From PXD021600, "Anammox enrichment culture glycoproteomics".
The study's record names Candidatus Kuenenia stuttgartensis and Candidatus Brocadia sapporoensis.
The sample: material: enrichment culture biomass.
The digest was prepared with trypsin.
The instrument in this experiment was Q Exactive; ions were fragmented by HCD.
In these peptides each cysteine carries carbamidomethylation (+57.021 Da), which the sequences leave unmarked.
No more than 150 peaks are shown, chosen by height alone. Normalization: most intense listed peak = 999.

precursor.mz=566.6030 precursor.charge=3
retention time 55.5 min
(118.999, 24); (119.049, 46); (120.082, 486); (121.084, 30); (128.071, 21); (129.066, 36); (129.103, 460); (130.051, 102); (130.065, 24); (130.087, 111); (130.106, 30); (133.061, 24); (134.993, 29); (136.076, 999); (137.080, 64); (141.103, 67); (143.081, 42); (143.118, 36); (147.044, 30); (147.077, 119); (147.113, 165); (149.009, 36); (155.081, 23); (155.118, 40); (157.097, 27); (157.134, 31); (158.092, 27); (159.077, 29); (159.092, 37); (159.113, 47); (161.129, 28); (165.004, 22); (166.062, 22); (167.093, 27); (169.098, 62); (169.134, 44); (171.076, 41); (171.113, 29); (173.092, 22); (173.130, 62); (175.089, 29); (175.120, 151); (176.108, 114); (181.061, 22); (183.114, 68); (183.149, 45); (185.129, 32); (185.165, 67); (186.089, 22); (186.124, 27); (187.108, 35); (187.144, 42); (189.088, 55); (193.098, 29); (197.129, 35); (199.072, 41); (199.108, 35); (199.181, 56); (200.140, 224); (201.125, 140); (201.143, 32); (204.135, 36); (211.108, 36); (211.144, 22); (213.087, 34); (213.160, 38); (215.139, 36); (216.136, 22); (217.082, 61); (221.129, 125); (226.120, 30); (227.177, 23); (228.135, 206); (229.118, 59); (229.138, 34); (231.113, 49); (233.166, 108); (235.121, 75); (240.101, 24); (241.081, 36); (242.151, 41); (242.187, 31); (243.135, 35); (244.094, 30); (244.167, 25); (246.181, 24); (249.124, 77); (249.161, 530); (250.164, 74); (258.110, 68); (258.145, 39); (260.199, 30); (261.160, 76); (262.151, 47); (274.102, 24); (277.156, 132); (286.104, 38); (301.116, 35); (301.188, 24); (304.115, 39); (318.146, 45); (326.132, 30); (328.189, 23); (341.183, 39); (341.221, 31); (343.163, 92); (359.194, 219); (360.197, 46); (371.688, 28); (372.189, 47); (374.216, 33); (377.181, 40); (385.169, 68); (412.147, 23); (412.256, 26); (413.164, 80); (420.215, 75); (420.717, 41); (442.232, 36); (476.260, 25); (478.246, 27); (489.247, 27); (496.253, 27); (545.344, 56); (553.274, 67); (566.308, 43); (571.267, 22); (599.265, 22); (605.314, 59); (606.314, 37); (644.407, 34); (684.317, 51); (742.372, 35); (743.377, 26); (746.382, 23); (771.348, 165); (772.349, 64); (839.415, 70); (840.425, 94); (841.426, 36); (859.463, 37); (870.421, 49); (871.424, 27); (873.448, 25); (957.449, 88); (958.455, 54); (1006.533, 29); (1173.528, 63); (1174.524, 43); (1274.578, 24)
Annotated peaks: 147.113 = y1 +K; 359.194 = y3 +PD; 496.253 = y4 +H; 553.274 = y5 +G; 684.317 = y6 +M; 771.348 = y7 +S; 870.421 = y8 +V; 957.449 = y9 +S; 1173.528 = y11 +SE; 1274.578 = y12 +T; 277.156 = b2 +YL; 129.103 = y1-H2O; 130.087 = y1-NH3; 341.183 = y3-H2O; 478.246 = y4-H2O; 249.161 = a2; 286.104 = SES-H2O internal; 304.115 = SES internal; 326.132 = MGH internal; 413.164 = SMGH internal; 120.082 = imm. F; 136.076 = imm. Y; 121.084 = imm. F 13C; 137.080 = imm. Y 13C; 250.164 = a2 13C; 360.197 = y3 13C; 772.349 = y7 13C; 871.424 = y8 13C; 958.455 = y9 13C; 1174.524 = y11 13C
Assignment: YLFTSESVSMGHPDK
Conf.: very strong, 99%
Alternatives: none close
Monoisotopic mass: 1696.7767 Da; Precursor mass error: +6.2 ppm; Intensity explained: 44%; Bonds covered: 11 of 14; Neutral mass: 1696.787 Da; Order not shown by the fragments: Y1-L2, S5-E6, P13-D14